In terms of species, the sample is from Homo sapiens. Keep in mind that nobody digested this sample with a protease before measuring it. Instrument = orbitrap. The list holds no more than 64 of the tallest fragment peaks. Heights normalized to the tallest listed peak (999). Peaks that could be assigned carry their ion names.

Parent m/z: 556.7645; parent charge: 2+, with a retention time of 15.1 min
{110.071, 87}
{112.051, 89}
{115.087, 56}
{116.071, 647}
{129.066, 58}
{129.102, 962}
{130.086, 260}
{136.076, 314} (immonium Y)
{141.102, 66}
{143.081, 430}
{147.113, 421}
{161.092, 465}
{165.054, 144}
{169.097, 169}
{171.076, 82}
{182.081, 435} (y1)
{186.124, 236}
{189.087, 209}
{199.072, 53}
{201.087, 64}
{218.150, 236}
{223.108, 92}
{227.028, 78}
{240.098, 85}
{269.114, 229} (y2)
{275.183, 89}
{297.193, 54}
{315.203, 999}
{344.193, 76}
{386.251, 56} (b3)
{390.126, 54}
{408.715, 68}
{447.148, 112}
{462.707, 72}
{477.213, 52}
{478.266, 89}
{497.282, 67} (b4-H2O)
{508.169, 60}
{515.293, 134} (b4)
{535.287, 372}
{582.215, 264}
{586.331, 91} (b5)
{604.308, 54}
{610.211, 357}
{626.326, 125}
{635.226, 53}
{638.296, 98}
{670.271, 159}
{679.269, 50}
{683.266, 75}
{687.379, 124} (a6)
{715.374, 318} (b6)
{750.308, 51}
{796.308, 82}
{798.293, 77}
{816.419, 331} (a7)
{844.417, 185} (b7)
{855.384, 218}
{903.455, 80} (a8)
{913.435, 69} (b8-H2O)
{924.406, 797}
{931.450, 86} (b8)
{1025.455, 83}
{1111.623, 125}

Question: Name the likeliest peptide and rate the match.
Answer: {"RTKEAEESY": "99%"}

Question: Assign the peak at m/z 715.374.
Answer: The signal at m/z 715.374 corresponds to b6, namely the first 6 residues (RTKEAE), charge 1+.

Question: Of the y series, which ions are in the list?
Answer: y1 and y2.

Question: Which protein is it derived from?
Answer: Protein O-mannosyl-transferase TMTC3 (TMTC3, Q6ZXV5), residues 495 to 503.

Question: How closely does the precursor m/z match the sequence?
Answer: We calculate m/z 556.7646, so the error is -0.1 ppm.